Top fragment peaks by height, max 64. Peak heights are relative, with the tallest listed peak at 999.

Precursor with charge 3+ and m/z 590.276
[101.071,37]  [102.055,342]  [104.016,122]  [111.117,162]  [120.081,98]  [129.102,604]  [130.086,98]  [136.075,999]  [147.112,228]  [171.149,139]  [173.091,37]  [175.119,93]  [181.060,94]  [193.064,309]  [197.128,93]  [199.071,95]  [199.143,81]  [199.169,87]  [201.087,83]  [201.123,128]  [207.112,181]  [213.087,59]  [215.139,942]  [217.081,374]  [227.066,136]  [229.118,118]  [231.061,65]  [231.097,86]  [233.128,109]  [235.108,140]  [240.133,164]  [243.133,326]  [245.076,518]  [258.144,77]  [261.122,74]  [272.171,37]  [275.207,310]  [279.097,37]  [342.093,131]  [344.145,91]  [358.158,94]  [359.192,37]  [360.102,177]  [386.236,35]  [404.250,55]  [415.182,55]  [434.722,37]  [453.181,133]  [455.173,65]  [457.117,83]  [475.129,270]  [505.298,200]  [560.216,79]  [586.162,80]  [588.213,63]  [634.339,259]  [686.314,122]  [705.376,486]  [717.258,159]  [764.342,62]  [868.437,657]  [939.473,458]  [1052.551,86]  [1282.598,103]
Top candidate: LEDEDDLAYAETEKK (prob. 0.99)
Modifications: none; Calculated monoisotopic mass: 1767.8051 Da; Bonds covered: 12 of 14; Protein: Cytoplasmic dynein 1 heavy chain 1 (DYNC1H1, Q14204); Location: 4349-4363; Precursor neutral mass: 1767.806 Da; Order not shown by the fragments: L1-E2
What each peak is: Imm-E 102.055 | y1-H2O 129.102 | y1-NH3 130.086 | Imm-Y 136.075 | y1 147.112 | AE-CO internal 173.091 | AE internal 201.087 | DL-CO internal 201.123 | AY-CO internal 207.112 | ET-H2O internal 213.087 | a2 215.139 | ED-CO internal 217.081 | ED-H2O internal 227.066 | DL internal 229.118 | DD internal 231.061 | ET internal 231.097 | AY internal 235.108 | EK-H2O internal 240.133 | b2 243.133 | ED internal 245.076 | EK internal 258.144 | y2 275.207 | DED-H2O internal 342.093 | DDL internal 344.145 | b3 358.158 | TEK internal 359.192 | DED internal 360.102 | y3-H2O 386.236 | y3 404.250 | DDLA internal 415.182 | y7++ 434.722 | DEDD internal 475.129 | y4 505.298 | y5 634.339 | y6 705.376 | b6 717.258 | y7 868.437 | y8 939.473 | y9 1052.551 | y11 1282.598

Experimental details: Source organism: Homo sapiens. Dissociation method: HCD.